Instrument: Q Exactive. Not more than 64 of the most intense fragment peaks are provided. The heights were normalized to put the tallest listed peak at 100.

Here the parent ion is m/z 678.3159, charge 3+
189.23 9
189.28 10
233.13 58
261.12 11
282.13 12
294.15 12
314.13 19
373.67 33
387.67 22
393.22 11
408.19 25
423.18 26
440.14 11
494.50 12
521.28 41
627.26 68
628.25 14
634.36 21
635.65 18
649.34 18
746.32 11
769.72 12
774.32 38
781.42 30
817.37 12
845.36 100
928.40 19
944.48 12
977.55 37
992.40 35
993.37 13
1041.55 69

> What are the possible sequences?
HNIM[+15.9949]DFAM[+15.9949]PYFIQVM[+15.9949]K 0.99

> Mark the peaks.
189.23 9 unassigned
189.28 10 unassigned
233.13 58 int(IM[+15.9949]-CO)
261.12 11 int(IM[+15.9949])
282.13 12 unassigned
294.15 12 y2+
314.13 19 b5++
373.67 33 unassigned
387.67 22 b6++
393.22 11 y3+
408.19 25 int(PYF)
423.18 26 b7++
440.14 11 unassigned
494.50 12 unassigned
521.28 41 y4+
627.26 68 b5+
628.25 14 b5+ isotope
634.36 21 y5+
635.65 18 unassigned
649.34 18 int(PYFIQ)
746.32 11 a6+
769.72 12 unassigned
774.32 38 b6+
781.42 30 y6+
817.37 12 a7+
845.36 100 b7+
928.40 19 b8-CH4SO+
944.48 12 y7+
977.55 37 y8-CH4SO+
992.40 35 b8+
993.37 13 unassigned
1041.55 69 y8+

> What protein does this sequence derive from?
Clathrin heavy chain 1 (CLTC, Q00610), residues 1589 to 1604.

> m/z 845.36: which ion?
The ion observed at m/z 845.36 is b7+. It represents the first 7 residues (HNIMDFA), charge 1+.